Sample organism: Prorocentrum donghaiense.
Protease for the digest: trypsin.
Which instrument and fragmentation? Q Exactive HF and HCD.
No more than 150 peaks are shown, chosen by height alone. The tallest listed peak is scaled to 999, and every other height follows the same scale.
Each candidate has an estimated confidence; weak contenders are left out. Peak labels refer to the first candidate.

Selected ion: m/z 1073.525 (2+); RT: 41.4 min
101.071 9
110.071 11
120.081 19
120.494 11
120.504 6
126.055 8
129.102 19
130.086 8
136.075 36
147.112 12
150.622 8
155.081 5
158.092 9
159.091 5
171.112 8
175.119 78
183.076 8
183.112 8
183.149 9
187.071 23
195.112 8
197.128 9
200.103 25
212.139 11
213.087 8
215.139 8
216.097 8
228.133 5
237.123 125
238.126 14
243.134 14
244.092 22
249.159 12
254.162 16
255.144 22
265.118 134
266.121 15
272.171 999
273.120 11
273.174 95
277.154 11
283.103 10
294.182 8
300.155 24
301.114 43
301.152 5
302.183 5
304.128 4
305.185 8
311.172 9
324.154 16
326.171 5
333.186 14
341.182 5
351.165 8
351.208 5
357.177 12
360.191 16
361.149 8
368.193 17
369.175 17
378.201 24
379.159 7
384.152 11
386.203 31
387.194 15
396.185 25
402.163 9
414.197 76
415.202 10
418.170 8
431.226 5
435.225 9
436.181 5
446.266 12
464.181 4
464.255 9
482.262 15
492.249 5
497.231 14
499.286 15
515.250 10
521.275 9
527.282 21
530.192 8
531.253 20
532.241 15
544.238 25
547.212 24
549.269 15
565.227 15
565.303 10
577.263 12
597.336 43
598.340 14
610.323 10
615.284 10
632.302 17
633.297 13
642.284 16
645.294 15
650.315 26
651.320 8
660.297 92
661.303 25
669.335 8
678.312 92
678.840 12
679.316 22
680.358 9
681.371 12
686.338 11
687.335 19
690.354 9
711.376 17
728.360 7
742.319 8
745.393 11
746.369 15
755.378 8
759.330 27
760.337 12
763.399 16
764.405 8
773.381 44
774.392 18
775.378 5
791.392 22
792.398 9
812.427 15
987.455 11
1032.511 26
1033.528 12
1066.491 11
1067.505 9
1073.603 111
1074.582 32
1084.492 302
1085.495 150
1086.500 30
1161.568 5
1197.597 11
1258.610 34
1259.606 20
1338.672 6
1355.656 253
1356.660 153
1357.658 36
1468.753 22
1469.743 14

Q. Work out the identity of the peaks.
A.
mz,ion
272.171,y2
1355.656,y12
1356.660,y12 iso1
265.118,b2
237.123,a2
273.174,y2 iso1
660.297,b7-H2O
678.312,b7
175.119,y1
773.381,b8-H2O
597.336,y5
301.114,int. GGGE
1357.658,y12 iso2
136.075,Imm-Y
1258.610,y11
1032.511,y9
650.315,a7
661.303,b7-H2O iso1
544.238,int. PPEGY
300.155,int. GEL
378.201,b3
187.071,int. GE
791.392,b8
255.144,y2-NH3
679.316,b7 iso1
1468.753,y13
244.092,int. GGE
1259.606,y11 iso1
531.253,b6-H2O
774.392,b8-H2O iso1
711.376,y6
360.191,b3-H2O
324.154,int. PPE
254.162,y2-H2O
763.399,a8
266.121,b2 iso1
387.194,y3
549.269,b6
812.427,y7
238.126,a2 iso1
598.340,y5 iso1
243.134,int. EL
357.177,int. GGEL
249.159,int. YI-CO
277.154,int. YI
158.092,y1-NH3
792.398,b8 iso1
521.275,a6
435.225,b4
171.112,int. IG
213.087,int. DP
669.335,y12-H2O²⁺
361.149,int. YTN-H2O
216.097,int. TN
764.405,a8 iso1
651.320,a7 iso1
195.112,int. PP
215.139,int. EL-CO
379.159,int. YTN
1161.568,y10
228.133,int. IGG
326.171,int. PLD
436.181,int. GYTN
492.249,b5

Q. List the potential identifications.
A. TYIGGGELPPEGYTNPLDPR
How sure: 99%

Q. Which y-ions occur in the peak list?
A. y1, y2, y3, y5, y6, y7, y9, y10, y11, y12 and y13.

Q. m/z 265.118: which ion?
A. m/z 265.118: b2, the first 2 residues (TY), charge 1+.